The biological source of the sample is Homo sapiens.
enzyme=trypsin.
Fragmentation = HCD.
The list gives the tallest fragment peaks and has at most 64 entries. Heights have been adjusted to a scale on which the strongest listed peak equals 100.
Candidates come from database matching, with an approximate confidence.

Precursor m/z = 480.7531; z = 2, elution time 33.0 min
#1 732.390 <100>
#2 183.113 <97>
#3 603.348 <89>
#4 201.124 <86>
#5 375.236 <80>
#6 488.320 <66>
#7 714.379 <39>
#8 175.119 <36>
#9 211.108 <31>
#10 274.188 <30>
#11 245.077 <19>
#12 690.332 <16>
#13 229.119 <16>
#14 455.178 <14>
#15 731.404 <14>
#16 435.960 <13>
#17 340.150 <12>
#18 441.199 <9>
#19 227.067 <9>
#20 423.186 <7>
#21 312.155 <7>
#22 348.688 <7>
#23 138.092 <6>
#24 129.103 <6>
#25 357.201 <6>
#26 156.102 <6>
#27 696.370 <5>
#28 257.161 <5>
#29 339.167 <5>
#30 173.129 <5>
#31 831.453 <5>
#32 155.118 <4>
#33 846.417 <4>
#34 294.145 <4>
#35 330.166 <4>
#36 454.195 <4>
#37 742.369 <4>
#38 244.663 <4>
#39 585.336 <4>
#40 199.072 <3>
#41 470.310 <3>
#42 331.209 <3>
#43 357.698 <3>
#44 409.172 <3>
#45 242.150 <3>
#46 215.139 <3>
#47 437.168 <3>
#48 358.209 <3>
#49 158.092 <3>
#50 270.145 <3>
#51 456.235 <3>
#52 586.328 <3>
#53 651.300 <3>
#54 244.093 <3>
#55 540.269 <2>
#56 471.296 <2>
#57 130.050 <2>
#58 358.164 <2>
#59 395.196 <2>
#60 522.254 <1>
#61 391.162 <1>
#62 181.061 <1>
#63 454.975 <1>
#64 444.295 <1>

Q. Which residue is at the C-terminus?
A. Arginine (R)

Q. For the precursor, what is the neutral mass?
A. Subtract 1.00728 from the m/z and multiply the result by 2: 959.492 Da.

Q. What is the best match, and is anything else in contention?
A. EVQ[+0.9840]DLTVR
Confidence: 0.99
Runners-up: n/a

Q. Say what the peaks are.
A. y1-NH3 = 158.092, y1 = 175.119, a2 = 201.124, b2-H2O = 211.108, internal LT = 215.139, b2 = 229.119, y4^2+ = 244.663, internal Q[+0.9840]D = 245.077, y2-NH3 = 257.161, y2 = 274.188, a3 = 330.166, b3-H2O = 340.150, b3 = 358.164, y3-NH3 = 358.209, y3 = 375.236, b4-H2O = 455.178, y4-H2O = 470.310, y4-NH3 = 471.296, y4 = 488.320, y5-H2O = 585.336, y5 = 603.348, y6-H2O = 714.379, y6 = 732.390, y7 = 831.453

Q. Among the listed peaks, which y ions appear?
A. y1, y2, y3, y4, y5, y6 and y7.